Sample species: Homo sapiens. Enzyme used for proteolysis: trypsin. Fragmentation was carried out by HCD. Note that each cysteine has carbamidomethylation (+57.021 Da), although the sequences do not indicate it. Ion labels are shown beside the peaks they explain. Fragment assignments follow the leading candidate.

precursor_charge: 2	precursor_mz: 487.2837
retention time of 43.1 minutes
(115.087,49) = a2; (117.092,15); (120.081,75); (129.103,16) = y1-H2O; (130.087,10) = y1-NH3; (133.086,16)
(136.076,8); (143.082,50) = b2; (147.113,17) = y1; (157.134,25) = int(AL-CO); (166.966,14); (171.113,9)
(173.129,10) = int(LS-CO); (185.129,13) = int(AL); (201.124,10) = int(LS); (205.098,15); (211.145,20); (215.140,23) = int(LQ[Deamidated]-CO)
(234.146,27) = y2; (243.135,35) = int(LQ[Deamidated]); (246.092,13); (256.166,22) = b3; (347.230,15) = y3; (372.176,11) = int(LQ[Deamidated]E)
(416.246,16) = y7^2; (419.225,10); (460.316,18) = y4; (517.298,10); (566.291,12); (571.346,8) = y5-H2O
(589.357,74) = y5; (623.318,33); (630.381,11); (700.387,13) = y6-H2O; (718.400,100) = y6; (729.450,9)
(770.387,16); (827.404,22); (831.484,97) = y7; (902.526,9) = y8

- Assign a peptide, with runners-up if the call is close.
  AALQ[Deamidated]ELLSK [0.99]

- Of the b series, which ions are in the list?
  b2 and b3.